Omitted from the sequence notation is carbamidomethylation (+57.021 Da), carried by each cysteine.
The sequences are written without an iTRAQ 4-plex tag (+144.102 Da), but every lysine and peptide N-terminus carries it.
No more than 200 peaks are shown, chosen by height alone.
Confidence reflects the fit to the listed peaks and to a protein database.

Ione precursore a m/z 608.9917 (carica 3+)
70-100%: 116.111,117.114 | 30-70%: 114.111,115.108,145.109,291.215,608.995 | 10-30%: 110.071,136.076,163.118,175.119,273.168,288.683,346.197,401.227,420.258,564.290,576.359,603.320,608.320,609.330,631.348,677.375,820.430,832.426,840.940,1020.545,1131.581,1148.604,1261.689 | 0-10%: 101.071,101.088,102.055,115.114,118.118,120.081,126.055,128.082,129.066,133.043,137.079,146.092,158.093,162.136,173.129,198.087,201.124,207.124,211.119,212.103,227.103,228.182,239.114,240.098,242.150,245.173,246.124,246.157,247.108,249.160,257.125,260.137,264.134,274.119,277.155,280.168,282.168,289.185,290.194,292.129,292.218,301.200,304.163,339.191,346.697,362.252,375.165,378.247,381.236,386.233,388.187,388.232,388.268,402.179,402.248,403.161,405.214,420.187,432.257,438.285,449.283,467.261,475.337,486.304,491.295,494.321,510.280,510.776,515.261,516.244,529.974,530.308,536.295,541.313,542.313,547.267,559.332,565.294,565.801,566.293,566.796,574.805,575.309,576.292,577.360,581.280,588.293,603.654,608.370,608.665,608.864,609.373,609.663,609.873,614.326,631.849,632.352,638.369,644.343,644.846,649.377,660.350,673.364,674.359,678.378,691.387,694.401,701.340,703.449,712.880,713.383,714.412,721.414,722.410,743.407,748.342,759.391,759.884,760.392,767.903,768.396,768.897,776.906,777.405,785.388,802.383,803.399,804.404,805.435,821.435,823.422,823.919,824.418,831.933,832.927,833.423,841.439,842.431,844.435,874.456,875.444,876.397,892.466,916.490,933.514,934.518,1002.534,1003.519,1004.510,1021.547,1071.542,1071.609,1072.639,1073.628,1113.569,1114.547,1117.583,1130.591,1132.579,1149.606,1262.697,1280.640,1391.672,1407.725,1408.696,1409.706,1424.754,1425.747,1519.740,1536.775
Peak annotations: 291.215 is y1+ +K; 420.258 is y2+ +E; 576.359 is y3+ +R; 288.683 is y3++; 691.387 is y4+ +D; 346.197 is y4++; 820.430 is y5+ +E; 933.514 is y6+ +I; 467.261 is y6++; 1020.545 is y7+ +S; 510.776 is y7++; 1148.604 is y8+ +Q; 574.805 is y8++; 1261.689 is y9+ +L; 631.348 is y9++; 1424.754 is y10+ +Y; 712.880 is y10++; 776.906 is y11++ +Q; 273.168 is b1+ +Q; 401.227 is b2+ +Q; 564.290 is b3+ +Y; 677.375 is b4+ +L; 805.435 is b5+ +Q; 892.466 is b6+ +S; 402.248 is y2-H2O+; 559.332 is y3-NH3+; 280.168 is y3-NH3++; 674.359 is y4-NH3+; 803.399 is y5-NH3+; 916.490 is y6-NH3+; 1002.534 is y7-H2O+; 1003.519 is y7-NH3+; 1130.591 is y8-H2O+; 1131.581 is y8-NH3+; 566.293 is y8-NH3++; 1407.725 is y10-NH3+; 767.903 is y11-H2O++; 768.396 is y11-NH3++; 547.267 is b3-NH3+; 660.350 is b4-NH3+; 874.456 is b6-H2O+; 875.444 is b6-NH3+; 245.173 is a1+; 536.295 is a3+; 649.377 is a4+; 603.320 is prec-NH3+++; 608.995 is prec+++; 173.129 is SI-CO internal; 201.124 is SI internal; 242.150 is LQ internal; 249.160 is YL-CO internal; 264.134 is QY-CO internal; 277.155 is YL internal; 292.129 is QY internal; 405.214 is QYL internal; 101.071 is imm(Q); 102.055 is imm(E); 136.076 is imm(Y); 145.109 is whole tag; 114.111 is reporter ion; 115.108 is reporter ion; 115.114 is reporter ion; 116.111 is reporter ion; 117.114 is reporter ion; 118.118 is reporter ion iso1; 137.079 is imm(Y) iso1; 289.185 is y3++ iso1; 292.218 is y1+ iso1; 346.697 is y4++ iso1; 565.294 is b3+ iso1; 566.796 is y8-NH3++ iso1; 575.309 is y8++ iso1; 577.360 is y3+ iso1; 603.654 is prec-NH3+++ iso1; 609.330 is prec+++ iso1; 609.663 is prec+++ iso2; 631.849 is y9++ iso1; 632.352 is y9++ iso2; 678.378 is b4+ iso1; 713.383 is y10++ iso1; 768.897 is y11-NH3++ iso1; 777.405 is y11++ iso1; 804.404 is y5-NH3+ iso1; 821.435 is y5+ iso1; 934.518 is y6+ iso1; 1021.547 is y7+ iso1; 1132.579 is y8-NH3+ iso1; 1149.606 is y8+ iso1; 1262.697 is y9+ iso1; 1425.747 is y10+ iso1
Hits:
1. QQYLQSIEDREK 99%
Modified residues: only the fixed ones | Calculated mass: 1823.9621 Da | Error: -4.8 ppm | Share of listed intensity explained: 69% | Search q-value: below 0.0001 | Protein: Succinate dehydrogenase [ubiquinone] iron-sulfur subunit, mitochondrial (Sdhb, Q9CQA3) | Position in protein: 170-181 | Organism: Mus musculus

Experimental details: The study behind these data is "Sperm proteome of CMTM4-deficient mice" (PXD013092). The sample was taken from Mus musculus. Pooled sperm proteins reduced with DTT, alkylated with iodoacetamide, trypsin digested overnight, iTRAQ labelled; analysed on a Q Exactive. Experimental condition: material: sperm; itraq mix: Cmtm4 knockout and wild type. Digestion enzyme: trypsin. The mass spectrometer used for acquisition was Q Exactive.